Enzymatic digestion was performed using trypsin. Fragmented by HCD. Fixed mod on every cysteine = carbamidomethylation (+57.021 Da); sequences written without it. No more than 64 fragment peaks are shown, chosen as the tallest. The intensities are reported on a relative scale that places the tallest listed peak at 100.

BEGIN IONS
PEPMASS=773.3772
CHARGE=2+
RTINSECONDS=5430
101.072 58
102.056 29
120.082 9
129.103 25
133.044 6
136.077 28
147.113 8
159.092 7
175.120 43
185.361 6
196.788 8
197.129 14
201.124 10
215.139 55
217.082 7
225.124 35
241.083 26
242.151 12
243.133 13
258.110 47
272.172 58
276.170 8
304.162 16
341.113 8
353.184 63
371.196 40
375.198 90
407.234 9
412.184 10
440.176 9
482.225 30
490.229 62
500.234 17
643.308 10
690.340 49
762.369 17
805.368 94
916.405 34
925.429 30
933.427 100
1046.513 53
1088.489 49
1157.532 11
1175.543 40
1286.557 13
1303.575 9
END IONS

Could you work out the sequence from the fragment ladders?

The precursor at m/z 773.3772, charge 2+, has a neutral mass of 1544.740 Da.

y ladder (C-terminus first), start = water + proton (19.018):
y1 175.120: +156.102 = R
y2 304.162: +129.042 = E
y3 375.198: +71.036 = A
y4 490.229: +115.031 = possibly D
y6 690.340: +200.111 = a gap that fits L/I + S, or T + V (order open)
y7 805.368: +115.028 = D
y8 933.427: +128.059 = Q
y9 1046.513: +113.086 = L/I
y10 1175.543: +129.030 = E
Last y ion to MH+: 370.20 = a stretch that the mass alone does not identify

b series, N-terminal end first, starting from the mass of a proton (1.007):
b2 243.133: +242.126 = a gap that fits E + L/I, or K + N (order open)
b3 371.196: +128.063 = Q
b4 500.234: +129.038 = E

Reading, N- to C-terminus: {242.126}QELQD{200.111}{115.031}AER (unresolved stretches are given as masses). L is written for L/I.

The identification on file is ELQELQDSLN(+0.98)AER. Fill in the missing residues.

EL accounts for the 242.126 gap (calc. 242.127).
SL accounts for the 200.111 gap (calc. 200.116).
N(+0.98) accounts for the 115.031 gap (calc. 115.027).
Whole peptide: calculated 1544.732 Da, measured 1544.740.

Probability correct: 99%
Explained peaks: 933.427 (y8); 805.368 (y7); 375.198 (y3); 353.184 (b3-H2O); 490.229 (y4); 101.072 (imm Q); 215.139 (a2); 1046.513 (y9); 690.340 (y6); 258.110 (internal QE); 175.120 (y1); 371.196 (b3); 1175.543 (y10); 225.124 (b2-H2O); 916.405 (y8-NH3); 925.429 (b8-H2O); 482.225 (b4-H2O); 102.056 (a1); 500.234 (b4); 304.162 (y2); 243.133 (b2); 242.151 (internal LQ); 1157.532 (y10-H2O); 643.308 (y11-H2O 2+); 201.124 (internal SL)